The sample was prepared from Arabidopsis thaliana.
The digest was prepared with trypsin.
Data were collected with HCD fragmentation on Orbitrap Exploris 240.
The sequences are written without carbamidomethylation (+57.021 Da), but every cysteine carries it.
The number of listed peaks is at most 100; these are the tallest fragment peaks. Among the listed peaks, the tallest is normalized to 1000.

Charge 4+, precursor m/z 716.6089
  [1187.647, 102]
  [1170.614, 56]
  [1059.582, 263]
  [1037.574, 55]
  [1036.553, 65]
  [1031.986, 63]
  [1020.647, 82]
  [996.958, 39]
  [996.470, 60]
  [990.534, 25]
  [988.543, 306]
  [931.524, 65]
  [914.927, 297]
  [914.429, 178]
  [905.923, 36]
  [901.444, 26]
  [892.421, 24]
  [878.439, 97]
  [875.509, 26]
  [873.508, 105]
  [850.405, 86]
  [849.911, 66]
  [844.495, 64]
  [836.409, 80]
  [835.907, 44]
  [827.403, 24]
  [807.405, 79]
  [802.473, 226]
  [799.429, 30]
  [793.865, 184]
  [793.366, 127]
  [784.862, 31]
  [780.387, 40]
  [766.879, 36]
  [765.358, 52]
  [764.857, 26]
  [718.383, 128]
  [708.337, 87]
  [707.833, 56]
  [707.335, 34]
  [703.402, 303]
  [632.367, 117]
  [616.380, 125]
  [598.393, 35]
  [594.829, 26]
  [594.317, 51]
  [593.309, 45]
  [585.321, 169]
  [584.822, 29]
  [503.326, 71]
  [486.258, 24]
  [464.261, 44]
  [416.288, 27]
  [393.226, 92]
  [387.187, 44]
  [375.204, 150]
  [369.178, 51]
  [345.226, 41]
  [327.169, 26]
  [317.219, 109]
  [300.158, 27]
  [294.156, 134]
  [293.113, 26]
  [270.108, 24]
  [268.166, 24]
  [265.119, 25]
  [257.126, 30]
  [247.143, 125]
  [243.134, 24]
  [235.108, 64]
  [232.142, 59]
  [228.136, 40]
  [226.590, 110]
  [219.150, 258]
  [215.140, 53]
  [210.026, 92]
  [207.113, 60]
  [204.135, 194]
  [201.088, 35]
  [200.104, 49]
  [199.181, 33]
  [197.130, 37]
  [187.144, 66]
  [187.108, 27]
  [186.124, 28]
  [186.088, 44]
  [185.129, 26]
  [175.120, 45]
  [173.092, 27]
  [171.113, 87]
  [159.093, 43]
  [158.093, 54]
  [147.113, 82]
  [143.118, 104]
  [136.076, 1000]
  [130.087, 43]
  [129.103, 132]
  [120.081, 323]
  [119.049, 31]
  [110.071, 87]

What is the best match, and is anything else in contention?
1) GVHVAEDVAKDYEDGLEYAVAESVIGK, 99%

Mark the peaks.
147.113 (y(1)) | 204.135 (y(2)) | 317.219 (y(3)) | 416.288 (y(4)) | 503.326 (y(5)) | 632.367 (y(6)) | 703.402 (y(7)) | 802.473 (y(8)) | 873.508 (y(9)) | 1036.553 (y(10)) | 294.156 (b(3)) | 393.226 (b(4)) | 464.261 (b(5)) | 593.309 (b(6)) | 708.337 (b(7)) | 807.405 (b(8)) | 878.439 (b(9)) | 707.335 (b(13)^2+) | 764.857 (b(14)^2+) | 793.366 (b(15)^2+) | 849.911 (b(16)^2+) | 914.429 (b(17)^2+) | 130.087 (y(1)-NH3) | 186.124 (y(2)-H2O) | 187.108 (y(2)-NH3) | 988.543 (b(10)-H2O) | 784.862 (b(15)-NH3^2+) | 905.923 (b(17)-NH3^2+) | 129.103 (a(2)) | 143.118 (int VA-CO) | 171.113 (int VA) | 173.092 (int AE-CO) | 201.088 (int AE) | 207.113 (int YA-CO) | 215.140 (int LE-CO) | 235.108 (int YA) | 243.134 (int LE) | 265.119 (int YE-CO) | 293.113 (int YE) | 300.158 (int VAE) | 387.187 (int VAES) | 110.071 (H immonium) | 136.076 (Y immonium) | 707.833 (b(13)^2+ isotope) | 793.865 (b(15)^2+ isotope) | 850.405 (b(16)^2+ isotope) | 914.927 (b(17)^2+ isotope)
Likely co-fragmented peptide: FVQAGSEVSALLGR, charge 2, m/z 717.39; its peaks: 175.120 (y(1)) | 232.142 (y(2)) | 247.143 (b(2)) | 345.226 (y(3)) | 375.204 (b(3)) | 616.380 (y(6)) | 844.495 (y(8)) | 931.524 (y(9)) | 1059.582 (y(11)) | 1187.647 (y(12))